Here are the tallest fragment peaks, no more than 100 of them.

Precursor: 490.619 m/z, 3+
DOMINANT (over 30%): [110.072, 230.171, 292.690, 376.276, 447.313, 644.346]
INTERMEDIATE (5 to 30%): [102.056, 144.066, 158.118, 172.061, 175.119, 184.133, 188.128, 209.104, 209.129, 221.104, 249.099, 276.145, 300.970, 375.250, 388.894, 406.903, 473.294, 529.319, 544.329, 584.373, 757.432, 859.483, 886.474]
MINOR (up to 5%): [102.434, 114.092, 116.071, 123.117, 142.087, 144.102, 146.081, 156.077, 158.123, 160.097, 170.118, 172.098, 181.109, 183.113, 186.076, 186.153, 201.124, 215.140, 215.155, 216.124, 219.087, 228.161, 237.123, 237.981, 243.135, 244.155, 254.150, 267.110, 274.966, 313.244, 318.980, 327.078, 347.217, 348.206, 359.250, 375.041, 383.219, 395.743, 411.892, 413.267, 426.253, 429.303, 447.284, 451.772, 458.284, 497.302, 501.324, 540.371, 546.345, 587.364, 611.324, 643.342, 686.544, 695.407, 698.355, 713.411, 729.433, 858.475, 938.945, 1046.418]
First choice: (tmt)-AK(succ)DIEHAK(tmt)
Estimated probability: 90%
Molecular formula: C59[13C]8H110N14[15N]2O20 | Monoisotopic mass: 1468.8291 Da | Explained intensity: 65% | Cleavages seen: 6 of 7
Assignments: 376.276 (y1 +K(tmt)), 447.313 (y2 +A), 584.373 (y3 +H), 292.690 (y3²⁺), 713.411 (y4 +E), 529.319 (b2 +(tmt)-AK(succ)), 644.346 (b3 +D), 757.432 (b4 +I), 886.474 (b5 +E), 359.250 (y1-NH3), 429.303 (y2-H2O), 695.407 (y4-H2O), 348.206 (y4-H2O²⁺), 501.324 (a2), 729.433 (a4), 858.475 (a5), 181.109 (int. HA-CO), 209.104 (int. HA), 215.140 (int. IE-CO), 243.135 (int. IE), 249.099 (int. EH-H2O), 267.110 (int. EH), 102.056 (immonium E), 110.072 (immonium H), 230.171 (whole tag)

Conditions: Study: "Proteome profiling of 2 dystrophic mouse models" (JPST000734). Taxonomy: Mus musculus. Protease used: trypsin. Mass spectrometer: Q Exactive. Fragmentation method: HCD.